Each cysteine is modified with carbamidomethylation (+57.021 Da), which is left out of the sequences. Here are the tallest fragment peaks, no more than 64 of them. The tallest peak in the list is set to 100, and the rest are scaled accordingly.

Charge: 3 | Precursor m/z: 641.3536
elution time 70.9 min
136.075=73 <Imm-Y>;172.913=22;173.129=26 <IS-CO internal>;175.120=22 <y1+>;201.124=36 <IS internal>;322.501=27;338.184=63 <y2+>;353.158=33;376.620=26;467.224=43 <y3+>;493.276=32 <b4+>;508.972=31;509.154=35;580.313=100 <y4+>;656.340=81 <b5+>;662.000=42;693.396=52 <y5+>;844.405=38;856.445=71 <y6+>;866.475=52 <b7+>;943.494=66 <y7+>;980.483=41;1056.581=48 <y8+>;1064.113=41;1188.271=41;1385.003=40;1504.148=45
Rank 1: IEHLYPIISYILEYR (confidence 99%)
PTMs: none | Chemical formula: C93H140N20O24 | Precursor error: +2.1 ppm | Matched intensity: 62% | Taxon: Anaerostipes caccae | Observed mass: 1921.039 Da | Residues whose order the peaks leave open: I1-L4, P6-I7

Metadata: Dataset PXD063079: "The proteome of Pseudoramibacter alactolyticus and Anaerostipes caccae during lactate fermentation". Species in the dataset: Anaerostipes caccae and Pseudoramibacter alactolyticus. Experimental condition: material: cells; time: mid-exponential phase. The protease here was trypsin. MS/MS on Q Exactive, fragmentation by HCD.